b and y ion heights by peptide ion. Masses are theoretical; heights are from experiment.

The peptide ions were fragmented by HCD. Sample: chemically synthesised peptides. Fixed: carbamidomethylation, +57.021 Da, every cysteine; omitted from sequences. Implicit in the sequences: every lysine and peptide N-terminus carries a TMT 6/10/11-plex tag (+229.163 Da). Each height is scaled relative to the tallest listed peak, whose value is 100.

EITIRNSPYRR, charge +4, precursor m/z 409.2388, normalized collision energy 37
166.11   2% <y2²⁺>,
175.12   95% <y1>,
247.65   2% <y3²⁺>,
296.17   11% <y4²⁺>,
316.84   1% <y7³⁺>,
331.22   28% <y2>,
339.69   10% <y5²⁺>,
354.54   4% <y8³⁺>,
359.21   100% <b1>,
396.71   22% <y6²⁺>,
421.77   18% <b5²⁺>,
425.91   19% <y10³⁺>,
472.30   56% <b2>,
474.76   1% <y7²⁺>,
478.79   24% <b6²⁺>,
487.28   6% <b10³⁺>,
494.28   12% <y3>,
522.31   32% <b7²⁺>,
531.30   7% <y8²⁺>,
581.83   11% <y9²⁺>,
591.34   5% <y4>,
638.37   16% <y10²⁺>,
652.36   5% <b9²⁺>,
678.37   3% <y5>,
686.43   5% <b4>,
792.41   2% <y6>

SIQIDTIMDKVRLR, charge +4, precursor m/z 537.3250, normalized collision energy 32
175.12   14% <y1>,
300.88   30% <y5³⁺>,
317.20   3% <b1>,
382.90   3% <y7³⁺>,
420.60   5% <y8³⁺>,
430.29   23% <b2>,
450.82   5% <y5²⁺>,
454.28   100% <y9³⁺>,
492.62   8% <y10³⁺>,
508.33   9% <y6²⁺>,
530.32   9% <y11³⁺>,
558.34   45% <b3>,
573.00   2% <y12³⁺>,
573.85   25% <y7²⁺>,
620.37   6% <b12³⁺>,
630.39   10% <y8²⁺>,
658.06   11% <b13³⁺>,
671.43   4% <b4>,
680.92   23% <y9²⁺>,
738.43   34% <y10²⁺>,
786.46   33% <b5>,
794.97   9% <y11²⁺>,
887.50   5% <b6>,
1246.66   3% <b9>

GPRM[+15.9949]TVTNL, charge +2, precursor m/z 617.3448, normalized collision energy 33
132.10   11% <y1>,
246.14   51% <y2>,
287.19   26% <b1>,
344.19   15% <b4²⁺>,
347.19   31% <y3>,
394.72   16% <b5²⁺>,
444.25   25% <b6²⁺>,
446.26   3% <y4>,
494.78   44% <b7²⁺>,
540.35   10% <b3>,
547.31   2% <y5>,
551.80   100% <b8²⁺>,
887.50   8% <b6>,
947.50   2% <y8>,
988.54   8% <b7>,
1102.59   2% <b8>